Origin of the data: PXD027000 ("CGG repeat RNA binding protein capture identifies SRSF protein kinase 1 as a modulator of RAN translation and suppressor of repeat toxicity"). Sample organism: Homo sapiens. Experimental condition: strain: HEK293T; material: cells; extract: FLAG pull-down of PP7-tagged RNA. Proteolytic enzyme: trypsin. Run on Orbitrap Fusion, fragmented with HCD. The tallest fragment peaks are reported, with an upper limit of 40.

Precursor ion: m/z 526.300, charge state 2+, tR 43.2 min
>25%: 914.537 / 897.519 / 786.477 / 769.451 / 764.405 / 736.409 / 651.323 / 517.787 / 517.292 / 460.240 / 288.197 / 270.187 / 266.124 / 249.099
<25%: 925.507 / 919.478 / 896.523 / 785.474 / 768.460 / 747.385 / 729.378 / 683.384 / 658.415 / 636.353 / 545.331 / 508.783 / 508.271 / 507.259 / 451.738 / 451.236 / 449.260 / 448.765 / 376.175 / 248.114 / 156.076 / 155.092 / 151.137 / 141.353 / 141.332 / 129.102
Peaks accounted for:
  151.137 y1+ +K(+4)
  288.197 y2+ +H
  545.331 y5+ +SGL
  658.415 y6+ +L
  786.477 y7+ +Q
  914.537 y8+ +Q
  266.124 b2+ +HQ
  651.323 b6+
  764.405 b7+ +L
  451.236 b8++ +H
  270.187 y2-H2O+
  768.460 y7-H2O+
  769.451 y7-NH3+
  896.523 y8-H2O+
  897.519 y8-NH3+
  448.765 y8-H2O++
  449.260 y8-NH3++
  248.114 b2-H2O+
  249.099 b2-NH3+
  376.175 b3-H2O+
  747.385 b7-NH3+
  736.409 a7+
  517.292 parent-H2O++
  517.787 parent-NH3++
  451.738 b8++ iso1
Possible peptides:
  HQQLSGLHK(+4) (99%)
Modifications: a SILAC label on K9
Molecular formula: C45H70[2H]4N16O13
Share of listed intensity explained: 75%
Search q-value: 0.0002
From protein: RNA-binding protein 10 (RBM10, P98175)
Organism: Homo sapiens